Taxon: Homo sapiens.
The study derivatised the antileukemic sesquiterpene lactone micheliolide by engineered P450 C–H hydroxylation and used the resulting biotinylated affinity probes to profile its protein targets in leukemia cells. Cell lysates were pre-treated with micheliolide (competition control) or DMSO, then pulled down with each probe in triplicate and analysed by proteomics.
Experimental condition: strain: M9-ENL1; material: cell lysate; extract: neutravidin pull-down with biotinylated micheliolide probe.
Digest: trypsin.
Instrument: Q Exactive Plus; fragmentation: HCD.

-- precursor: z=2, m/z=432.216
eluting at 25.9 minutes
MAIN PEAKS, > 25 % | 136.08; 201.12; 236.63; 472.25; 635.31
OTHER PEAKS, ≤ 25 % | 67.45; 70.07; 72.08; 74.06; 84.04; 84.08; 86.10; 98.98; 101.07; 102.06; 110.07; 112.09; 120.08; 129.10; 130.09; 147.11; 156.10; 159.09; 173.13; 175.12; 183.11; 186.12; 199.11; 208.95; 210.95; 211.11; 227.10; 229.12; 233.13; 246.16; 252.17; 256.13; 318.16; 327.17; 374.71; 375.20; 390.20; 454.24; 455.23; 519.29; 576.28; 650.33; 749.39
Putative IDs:
#1 EVYPEAR: firm
Elemental formula: C38H58N10O13; Monoisotopic mass: 862.4185 Da; Intensity explained: 75%; Bonds covered: 4 of 6; From protein: Histone deacetylase complex subunit SAP18 (SAP18, O00422); Protein's organism: Homo sapiens; Neutral mass: 862.417 Da; Stretches of unproven order: E1-V2, P4-E5
Annotation: {"175.12": "y1", "246.16": "y2", "472.25": "y4", "236.63": "y4^2", "635.31": "y5", "318.16": "y5^2", "229.12": "b2", "454.24": "y4-H2O", "455.23": "y4-NH3", "211.11": "b2-H2O", "102.06": "a1", "201.12": "a2", "199.11": "internal PE-CO", "227.10": "internal PE", "70.07": "immonium P", "72.08": "immonium V", "84.04": "immonium E-H2O", "112.09": "immonium R-NH3", "136.08": "immonium Y"}